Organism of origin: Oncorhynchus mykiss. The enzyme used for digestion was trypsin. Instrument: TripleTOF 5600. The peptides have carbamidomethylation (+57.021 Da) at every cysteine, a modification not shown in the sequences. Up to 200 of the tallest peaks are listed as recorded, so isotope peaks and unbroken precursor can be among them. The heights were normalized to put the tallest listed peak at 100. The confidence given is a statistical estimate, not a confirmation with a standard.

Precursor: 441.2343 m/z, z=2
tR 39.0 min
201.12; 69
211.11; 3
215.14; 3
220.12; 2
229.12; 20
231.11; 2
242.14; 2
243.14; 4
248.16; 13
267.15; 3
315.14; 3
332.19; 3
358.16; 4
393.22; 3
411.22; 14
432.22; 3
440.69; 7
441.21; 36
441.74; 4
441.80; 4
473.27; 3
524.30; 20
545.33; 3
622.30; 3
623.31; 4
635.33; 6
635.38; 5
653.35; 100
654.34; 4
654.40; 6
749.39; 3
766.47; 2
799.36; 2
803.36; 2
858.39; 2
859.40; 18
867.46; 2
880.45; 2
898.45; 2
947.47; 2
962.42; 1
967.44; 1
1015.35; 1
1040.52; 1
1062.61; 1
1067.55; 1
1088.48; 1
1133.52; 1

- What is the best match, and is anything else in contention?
  DLEIYTK (probable)

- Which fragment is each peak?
  653.35 is y5+; 201.12 is a2+; 524.30 is y4+; 411.22 is y3+; 248.16 is y2+; 635.33 is y5-H2O+; 358.16 is b3+; 393.22 is y3-H2O+; 211.11 is b2-H2O+

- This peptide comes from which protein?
  Myosin Ic, paralog b (LOC110503647, A0A8K9X148), residues 99 to 105; it is shared, with other genes numbering 11.

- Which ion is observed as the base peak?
  At m/z 653.35 the ion is y5+, which denotes the last 5 residues (EIYTK), charge 1+.

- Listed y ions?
  y2, y3, y4 and y5.